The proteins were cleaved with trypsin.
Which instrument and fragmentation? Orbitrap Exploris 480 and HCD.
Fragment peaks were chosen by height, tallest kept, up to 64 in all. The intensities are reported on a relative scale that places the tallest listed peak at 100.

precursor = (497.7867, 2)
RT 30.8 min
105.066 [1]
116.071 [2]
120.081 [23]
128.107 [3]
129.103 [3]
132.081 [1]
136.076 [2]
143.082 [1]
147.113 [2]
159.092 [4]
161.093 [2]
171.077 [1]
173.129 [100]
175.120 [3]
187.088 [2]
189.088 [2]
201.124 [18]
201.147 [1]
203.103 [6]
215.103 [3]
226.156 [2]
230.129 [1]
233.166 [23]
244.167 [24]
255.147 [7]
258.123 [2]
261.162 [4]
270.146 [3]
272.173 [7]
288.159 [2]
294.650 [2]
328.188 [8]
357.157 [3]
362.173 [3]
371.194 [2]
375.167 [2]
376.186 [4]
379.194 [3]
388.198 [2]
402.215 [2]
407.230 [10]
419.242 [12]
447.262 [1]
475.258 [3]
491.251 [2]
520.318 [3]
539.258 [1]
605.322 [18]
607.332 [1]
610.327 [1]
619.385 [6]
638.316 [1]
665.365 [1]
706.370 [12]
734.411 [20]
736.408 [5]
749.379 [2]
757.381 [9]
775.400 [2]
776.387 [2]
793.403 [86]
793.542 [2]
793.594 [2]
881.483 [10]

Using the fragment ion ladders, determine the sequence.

A precursor at m/z 497.7867 with charge 2+ means a neutral mass of 993.559 Da.

y fragments, read from the C-terminus, starting with one water and one proton (19.018):
y1 147.113: +128.095 = K
y2 244.167: +97.054 = P
y3 407.230: +163.063 = Y
y4 520.318: +113.088 = L/I
y5 619.385: +99.067 = V
y6 734.411: +115.026 = D
y7 881.483: +147.072 = F
Step from the last y ion to MH+: 113.08 = L/I

b series, read from the N-terminus, beginning at a proton (1.007):
b2 261.162: +260.155 = a mass that would fit F + L/I
b3 376.186: +115.024 = D
b4 475.258: +99.072 = V

Matched to LFDVIYPK, 993.554 Da calc. The masses do not tell L from I, so that choice is not read from the ladders.

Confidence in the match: 99%
Ion assignments: y2 (244.167), imm(F) (120.081), a2 (233.166), y6 (734.411), y7 (881.483), y3 (407.230), int. DVI (328.188), y5 (619.385), b3 (376.186), b2 (261.162), y4 (520.318), b4 (475.258), int. FDV (362.173), y1-H2O (129.103), y2-H2O (226.156), y1 (147.113), imm(Y) (136.076), int. DVIY (491.251), a4 (447.262)